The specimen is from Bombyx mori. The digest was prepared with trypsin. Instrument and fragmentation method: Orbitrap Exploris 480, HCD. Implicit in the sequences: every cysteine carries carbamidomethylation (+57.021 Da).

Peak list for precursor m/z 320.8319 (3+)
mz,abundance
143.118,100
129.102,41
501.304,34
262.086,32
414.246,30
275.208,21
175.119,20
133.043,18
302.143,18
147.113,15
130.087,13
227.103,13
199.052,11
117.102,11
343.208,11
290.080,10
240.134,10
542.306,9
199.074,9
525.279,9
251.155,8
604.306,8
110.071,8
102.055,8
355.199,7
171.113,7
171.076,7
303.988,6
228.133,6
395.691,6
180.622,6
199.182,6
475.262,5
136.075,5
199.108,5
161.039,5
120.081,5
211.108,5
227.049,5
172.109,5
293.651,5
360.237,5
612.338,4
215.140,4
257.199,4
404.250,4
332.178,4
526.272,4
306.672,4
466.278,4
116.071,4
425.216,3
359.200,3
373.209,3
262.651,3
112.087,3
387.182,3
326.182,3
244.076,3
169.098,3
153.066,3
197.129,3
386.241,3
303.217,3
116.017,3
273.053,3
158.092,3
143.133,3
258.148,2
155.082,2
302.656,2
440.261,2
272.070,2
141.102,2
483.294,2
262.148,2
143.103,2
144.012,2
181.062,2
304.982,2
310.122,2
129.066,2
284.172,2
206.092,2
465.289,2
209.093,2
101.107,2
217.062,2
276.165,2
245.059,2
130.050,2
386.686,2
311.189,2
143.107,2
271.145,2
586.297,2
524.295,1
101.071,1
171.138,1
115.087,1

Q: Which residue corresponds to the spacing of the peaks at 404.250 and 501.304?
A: Observed difference: 97.054. Matching residue: proline (P). Residue mass: 97.053.

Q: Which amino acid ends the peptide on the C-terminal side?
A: Lysine, symbol K.

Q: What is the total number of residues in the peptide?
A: The peptide is 8 residues long.

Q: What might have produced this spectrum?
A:
1. GICEPEKK - very strong, 98%

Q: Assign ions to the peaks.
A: immonium K (101.107); immonium E (102.055); y1-18 (129.102); y1-17 (130.087); immonium C(cam) (133.043); a2 (143.118); y1 (147.113); b2 (171.113); y4(2+) (251.155); y2-18 (257.199); y2 (275.208); y5-18(2+) (306.672); internal PEK (355.199); y3-18 (386.241); y6-18(2+) (386.686); y6-17(2+) (387.182); y6(2+) (395.691); y3 (404.250); y4-18 (483.294); y4 (501.304); y5-18 (612.338)